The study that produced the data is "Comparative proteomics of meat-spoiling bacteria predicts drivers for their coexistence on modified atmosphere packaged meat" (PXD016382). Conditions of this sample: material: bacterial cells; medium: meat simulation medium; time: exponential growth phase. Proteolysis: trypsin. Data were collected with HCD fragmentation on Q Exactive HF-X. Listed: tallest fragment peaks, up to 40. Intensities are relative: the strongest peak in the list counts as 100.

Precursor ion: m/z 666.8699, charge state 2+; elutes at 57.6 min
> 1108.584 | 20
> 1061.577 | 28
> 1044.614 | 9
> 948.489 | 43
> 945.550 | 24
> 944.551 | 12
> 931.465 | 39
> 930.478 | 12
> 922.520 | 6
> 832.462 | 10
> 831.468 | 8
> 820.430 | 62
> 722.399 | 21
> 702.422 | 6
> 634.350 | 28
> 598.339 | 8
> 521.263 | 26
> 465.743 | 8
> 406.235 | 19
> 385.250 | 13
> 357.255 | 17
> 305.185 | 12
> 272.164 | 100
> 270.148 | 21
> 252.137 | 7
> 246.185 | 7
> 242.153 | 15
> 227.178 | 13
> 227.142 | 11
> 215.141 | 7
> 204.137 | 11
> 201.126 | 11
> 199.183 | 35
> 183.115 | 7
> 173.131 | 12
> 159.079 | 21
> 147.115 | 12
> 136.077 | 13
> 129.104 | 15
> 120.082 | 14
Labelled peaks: 147.115 is y1, 204.137 is y2, 305.185 is y3, 406.235 is y4, 521.263 is y5, 634.350 is y6, 820.430 is y7, 948.489 is y8, 1061.577 is y9, 159.079 is b2, 272.164 is b3, 385.250 is b4, 129.104 is y1-H2O, 930.478 is y8-H2O, 931.465 is y8-NH3, 465.743 is y8-H2O++, 357.255 is a4, 199.183 is internal LI-CO, 227.178 is internal LI, 242.153 is internal IQ
Potential peptides: {"TGLIQWLDTTGK": "confident, 99%"}
Modified residues: none
Calculated mass: 1331.7085 Da
Error: +12.5 ppm
Cleavages seen: 10 of 11
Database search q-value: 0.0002
Protein match: Tagatose 1,6-diphosphate aldolase (lacD, A0AAW9JLI2)
Protein positions: 300-311
Taxon: Carnobacterium maltaromaticum
Measured neutral mass: 1331.725 Da